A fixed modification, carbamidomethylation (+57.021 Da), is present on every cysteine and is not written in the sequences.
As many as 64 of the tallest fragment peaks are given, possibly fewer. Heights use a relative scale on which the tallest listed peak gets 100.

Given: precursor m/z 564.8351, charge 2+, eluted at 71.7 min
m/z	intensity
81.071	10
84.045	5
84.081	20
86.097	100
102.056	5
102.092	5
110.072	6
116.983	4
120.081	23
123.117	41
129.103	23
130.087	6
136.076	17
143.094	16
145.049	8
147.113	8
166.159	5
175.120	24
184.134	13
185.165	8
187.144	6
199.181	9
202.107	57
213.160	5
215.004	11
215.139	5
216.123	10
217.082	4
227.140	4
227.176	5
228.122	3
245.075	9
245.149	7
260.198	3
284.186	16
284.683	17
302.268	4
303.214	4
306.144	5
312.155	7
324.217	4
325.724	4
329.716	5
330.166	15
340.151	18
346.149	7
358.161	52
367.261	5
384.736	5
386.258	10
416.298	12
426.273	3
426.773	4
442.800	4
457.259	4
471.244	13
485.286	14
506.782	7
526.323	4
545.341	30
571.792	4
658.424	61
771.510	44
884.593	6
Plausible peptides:
#1 [+27.9949]-DTLLLELKR (85%)
#2 other (15%)
Calculated monoisotopic mass: 1127.6550 Da | Explained intensity: 53% | Bond coverage: 7 of 8 | Neutral mass: 1127.656 Da | Order taken from the database: D1-T2
Interpreted peaks: imm(E-H2O) 84.045; imm(K-NH3) 84.081; imm(L/I) 86.097; imm(E) 102.056; y1 175.120; internal TL-CO 187.144; internal LL-CO 199.181; internal TL 215.139; a2 217.082; internal LL 227.176; b2 245.075; y2 303.214; y5 2+ 329.716; a3 330.166; b3-H2O 340.151; b3 358.161; y6 2+ 386.258; y3 416.298; y7 2+ 442.800; b4 471.244; y4 545.341; y5 658.424; y6 771.510; y7 884.593

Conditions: Digestion was done with trypsin. Spectra were recorded on Q Exactive HF-X using HCD fragmentation.